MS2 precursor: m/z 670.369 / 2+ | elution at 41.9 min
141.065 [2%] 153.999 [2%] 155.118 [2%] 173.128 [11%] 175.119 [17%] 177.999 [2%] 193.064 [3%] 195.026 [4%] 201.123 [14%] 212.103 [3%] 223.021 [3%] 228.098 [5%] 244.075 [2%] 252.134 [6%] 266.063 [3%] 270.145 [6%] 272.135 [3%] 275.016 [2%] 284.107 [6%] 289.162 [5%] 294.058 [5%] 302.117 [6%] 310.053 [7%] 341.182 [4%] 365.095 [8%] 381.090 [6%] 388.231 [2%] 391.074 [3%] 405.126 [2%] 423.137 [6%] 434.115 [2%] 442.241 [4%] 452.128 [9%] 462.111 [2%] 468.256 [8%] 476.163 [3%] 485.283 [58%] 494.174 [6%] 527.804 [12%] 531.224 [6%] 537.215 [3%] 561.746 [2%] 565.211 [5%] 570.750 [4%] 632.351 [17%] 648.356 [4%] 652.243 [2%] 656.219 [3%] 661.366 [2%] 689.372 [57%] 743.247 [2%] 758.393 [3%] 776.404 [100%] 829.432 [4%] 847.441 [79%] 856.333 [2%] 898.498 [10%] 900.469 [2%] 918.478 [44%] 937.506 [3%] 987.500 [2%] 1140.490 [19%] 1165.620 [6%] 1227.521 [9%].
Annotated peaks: 175.12 y(1) +R | 898.50 y(8) | 527.80 y(9)(2+) +R | 442.24 b(4) | 937.51 b(9) | 1165.62 b(11) +ID | 272.14 y(2)-H2O | 661.37 precursor-H2O(2+)
Candidate sequences: {"AVDRPSTPLIDR": "weak"}

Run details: The sample is from Arabidopsis thaliana. Recorded for this sample: genotype: DCS1 overexpression (YFP tag); treatment: immunoprecipitation bait DCS1 (YFP tag). Protease: trypsin. The instrument in this experiment was Orbitrap Fusion; ions were fragmented by HCD.